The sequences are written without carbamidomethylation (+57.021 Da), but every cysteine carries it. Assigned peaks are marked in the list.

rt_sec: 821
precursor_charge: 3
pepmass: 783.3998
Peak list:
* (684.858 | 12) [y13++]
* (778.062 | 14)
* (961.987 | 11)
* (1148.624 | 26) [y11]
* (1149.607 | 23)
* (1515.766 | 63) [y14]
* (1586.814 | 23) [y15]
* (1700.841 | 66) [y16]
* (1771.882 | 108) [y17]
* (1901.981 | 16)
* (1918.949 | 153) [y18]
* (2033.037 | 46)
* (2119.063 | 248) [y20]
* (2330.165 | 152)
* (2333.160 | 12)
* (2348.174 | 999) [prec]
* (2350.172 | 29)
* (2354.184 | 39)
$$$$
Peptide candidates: {"TQSLFANAFGYPATHTIQAPGR": "90%"}
Modified residues: none
Elemental formula: C106H158N30O31
Precursor error: +2.8 ppm
Intensity explained: 83%
Backbone bonds with an ion: 8 of 21
Source protein: Galactokinase (galK, P0A6T4)
Protein positions: 7-28
Organism: Escherichia coli
Measured neutral mass: 2347.178 Da
Residues the ladder does not order: T1-Q2, S3-L4, G10-Y11, P12-R22

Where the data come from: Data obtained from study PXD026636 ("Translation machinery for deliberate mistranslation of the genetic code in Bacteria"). The sample is from Escherichia coli. Experimental condition: material: affinity-purified GFP-mCherry reporter protein; extract: trypsin and chymotrypsin digest. Proteins were subjected to digestion with trypsin. Spectrometer: timsTOF Pro.